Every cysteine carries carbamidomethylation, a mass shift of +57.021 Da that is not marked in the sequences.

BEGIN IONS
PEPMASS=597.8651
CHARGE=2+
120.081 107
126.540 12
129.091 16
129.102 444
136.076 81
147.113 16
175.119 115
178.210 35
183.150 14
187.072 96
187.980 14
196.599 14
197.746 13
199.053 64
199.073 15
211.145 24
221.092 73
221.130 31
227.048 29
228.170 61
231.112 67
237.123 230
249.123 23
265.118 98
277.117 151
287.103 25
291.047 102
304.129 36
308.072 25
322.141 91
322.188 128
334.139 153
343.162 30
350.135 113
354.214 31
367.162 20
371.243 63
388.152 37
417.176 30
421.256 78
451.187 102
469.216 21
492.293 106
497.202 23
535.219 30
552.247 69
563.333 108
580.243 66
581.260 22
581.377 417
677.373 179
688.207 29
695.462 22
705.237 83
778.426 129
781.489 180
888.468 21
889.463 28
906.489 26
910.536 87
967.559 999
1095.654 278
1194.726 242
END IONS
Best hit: VKGESIPIPVR (secure, 99%)
Elemental formula: C54H95N15O15; Calculated monoisotopic mass: 1193.7132 Da; Precursor error: +2.0 ppm; Share of listed intensity explained: 41%; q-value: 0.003; Measured neutral mass: 1193.716 Da; Residues the ladder does not order: S5-I6, P7-I8, P9-V10
Assigned peaks: y1 (175.119), b2-NH3 (211.145), b2 (228.170), y3-NH3 (354.214), y3 (371.243), y5 (581.377), y7 (781.489), y8 (910.536), y9 (967.559), y10 (1095.654), precursor (1194.726)

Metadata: The study covers Spodoptera frugiperda and Trichoplusia ni. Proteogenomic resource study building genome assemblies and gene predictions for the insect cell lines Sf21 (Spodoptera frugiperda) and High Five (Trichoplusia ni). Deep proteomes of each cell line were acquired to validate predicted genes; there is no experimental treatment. Digestion: trypsin. The peak lists were processed by MaxQuant, which moves fragments of known charge to their 1+ m/z.